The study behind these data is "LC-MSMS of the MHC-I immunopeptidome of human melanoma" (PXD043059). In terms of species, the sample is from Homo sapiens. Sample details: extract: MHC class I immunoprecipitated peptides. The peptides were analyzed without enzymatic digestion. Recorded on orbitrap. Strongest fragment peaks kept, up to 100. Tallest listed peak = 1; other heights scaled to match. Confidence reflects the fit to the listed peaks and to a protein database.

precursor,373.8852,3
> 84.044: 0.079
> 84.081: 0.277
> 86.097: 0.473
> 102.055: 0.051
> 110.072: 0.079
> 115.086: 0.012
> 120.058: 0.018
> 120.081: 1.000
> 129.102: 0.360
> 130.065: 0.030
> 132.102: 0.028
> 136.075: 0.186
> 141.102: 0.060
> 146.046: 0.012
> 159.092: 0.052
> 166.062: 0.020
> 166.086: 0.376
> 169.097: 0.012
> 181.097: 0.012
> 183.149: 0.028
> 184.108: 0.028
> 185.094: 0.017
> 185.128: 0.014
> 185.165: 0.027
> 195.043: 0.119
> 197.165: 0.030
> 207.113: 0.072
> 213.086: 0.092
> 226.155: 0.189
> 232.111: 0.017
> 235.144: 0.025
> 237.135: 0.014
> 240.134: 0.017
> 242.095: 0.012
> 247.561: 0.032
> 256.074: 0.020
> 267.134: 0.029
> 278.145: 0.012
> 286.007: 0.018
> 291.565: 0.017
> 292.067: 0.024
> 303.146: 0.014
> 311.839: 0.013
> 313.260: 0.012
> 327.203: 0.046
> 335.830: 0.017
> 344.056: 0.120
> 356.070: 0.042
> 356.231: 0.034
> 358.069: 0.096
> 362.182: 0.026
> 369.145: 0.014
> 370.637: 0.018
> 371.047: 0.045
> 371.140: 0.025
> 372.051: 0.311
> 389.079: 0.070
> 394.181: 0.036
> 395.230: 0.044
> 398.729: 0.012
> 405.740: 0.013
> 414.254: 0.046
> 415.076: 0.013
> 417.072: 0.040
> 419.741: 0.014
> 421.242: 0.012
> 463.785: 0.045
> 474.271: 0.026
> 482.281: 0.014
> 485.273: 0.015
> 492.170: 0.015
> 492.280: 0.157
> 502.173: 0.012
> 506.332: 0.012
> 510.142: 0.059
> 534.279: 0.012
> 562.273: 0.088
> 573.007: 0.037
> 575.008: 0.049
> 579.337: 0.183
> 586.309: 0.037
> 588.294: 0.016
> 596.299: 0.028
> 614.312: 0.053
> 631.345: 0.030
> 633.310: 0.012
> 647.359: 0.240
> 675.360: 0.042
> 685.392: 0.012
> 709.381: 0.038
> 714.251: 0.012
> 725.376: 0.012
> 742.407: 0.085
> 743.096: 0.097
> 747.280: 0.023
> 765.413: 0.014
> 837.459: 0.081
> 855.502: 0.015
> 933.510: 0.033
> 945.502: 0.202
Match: KINEEKIVF, probability 0.99
Mods: none
Elemental formula: C52H86N12O15
Calculated mass: 1118.6336 Da
Error: +0.2 ppm
Matched intensity: 36%
Protein: GPI ethanolamine phosphate transferase 1 (PIGN, O95427)
Species: Homo sapiens
Order taken from the database: K1-N3
Assignments: 84.04: imm. E-H2O; 84.08: imm. K-NH3; 86.10: imm. L/I; 102.06: imm. E; 120.08: imm. F; 166.09: y1; 356.23: b3; 419.74: b7-NH3++; 485.27: b4; 506.33: y4; 596.30: b5-H2O; 614.31: b5; 725.38: b6-NH3; 742.41: b6; 855.50: b7